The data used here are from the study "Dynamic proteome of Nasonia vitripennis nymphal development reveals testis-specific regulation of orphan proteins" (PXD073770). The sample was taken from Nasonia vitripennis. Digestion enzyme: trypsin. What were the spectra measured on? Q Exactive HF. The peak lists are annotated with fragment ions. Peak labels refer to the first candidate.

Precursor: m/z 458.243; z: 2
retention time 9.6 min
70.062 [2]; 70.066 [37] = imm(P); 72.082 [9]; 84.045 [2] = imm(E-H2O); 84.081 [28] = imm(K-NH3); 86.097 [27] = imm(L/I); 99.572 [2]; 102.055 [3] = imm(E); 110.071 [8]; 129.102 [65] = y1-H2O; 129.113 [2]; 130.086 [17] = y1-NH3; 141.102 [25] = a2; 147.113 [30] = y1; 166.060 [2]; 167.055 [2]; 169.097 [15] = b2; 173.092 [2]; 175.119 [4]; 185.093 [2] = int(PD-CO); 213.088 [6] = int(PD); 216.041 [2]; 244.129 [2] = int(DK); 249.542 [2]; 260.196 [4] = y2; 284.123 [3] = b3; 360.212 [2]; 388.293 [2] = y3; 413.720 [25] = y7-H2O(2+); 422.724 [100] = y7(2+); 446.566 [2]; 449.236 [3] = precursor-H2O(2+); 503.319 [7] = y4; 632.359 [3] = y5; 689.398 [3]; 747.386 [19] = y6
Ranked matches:
1) APDEDKIK | 0.99
Modifications: none
Elemental formula: C39H66N10O15
Calculated mass: 914.4709 Da
Matched intensity: 91%
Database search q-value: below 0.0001
Observed mass: 914.471 Da
Residues whose order the peaks leave open: none